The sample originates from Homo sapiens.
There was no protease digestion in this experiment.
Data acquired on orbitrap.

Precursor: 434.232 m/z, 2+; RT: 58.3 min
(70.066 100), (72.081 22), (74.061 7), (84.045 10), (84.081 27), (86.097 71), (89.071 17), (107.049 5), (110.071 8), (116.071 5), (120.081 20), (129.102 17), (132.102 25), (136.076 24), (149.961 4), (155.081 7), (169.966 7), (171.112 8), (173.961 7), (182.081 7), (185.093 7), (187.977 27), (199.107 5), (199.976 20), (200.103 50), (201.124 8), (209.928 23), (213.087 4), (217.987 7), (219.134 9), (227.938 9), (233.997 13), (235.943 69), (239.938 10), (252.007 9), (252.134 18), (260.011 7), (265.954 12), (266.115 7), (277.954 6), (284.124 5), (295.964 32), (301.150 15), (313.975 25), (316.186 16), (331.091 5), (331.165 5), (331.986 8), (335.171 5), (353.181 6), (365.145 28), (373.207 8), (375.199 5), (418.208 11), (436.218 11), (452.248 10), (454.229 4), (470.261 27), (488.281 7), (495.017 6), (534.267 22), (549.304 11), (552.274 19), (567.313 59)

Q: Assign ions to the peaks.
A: 70.066 (imm. P); 74.061 (imm. T); 84.045 (imm. Q-NH3); 86.097 (imm. L/I); 132.102 (y1); 155.081 (int. PG); 171.112 (int. TP-CO); 185.093 (int. PS); 199.107 (int. TP); 200.103 (b2); 201.124 (y2-H2O); 219.134 (y2); 252.134 (int. PPG); 284.124 (b3-NH3); 301.150 (b3); 316.186 (y3); 353.181 (int. TPPG); 373.207 (y4); 436.218 (int. PPGPS); 452.248 (y5-H2O); 470.261 (y5); 534.267 (b6-H2O); 549.304 (y6-H2O); 552.274 (b6); 567.313 (y6)

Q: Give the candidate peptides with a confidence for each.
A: AQTPPGPSL
Chance of being right: 0.99

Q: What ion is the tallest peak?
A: m/z: 70.066 | Ion: imm. P | Description: the immonium ion of proline

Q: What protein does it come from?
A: Serine/arginine repetitive matrix protein 2 (SRRM2, Q9UQ35), residues 1001 to 1009.

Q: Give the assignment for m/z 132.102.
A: m/z 132.102 = y1; the last residue (L), charge 1+.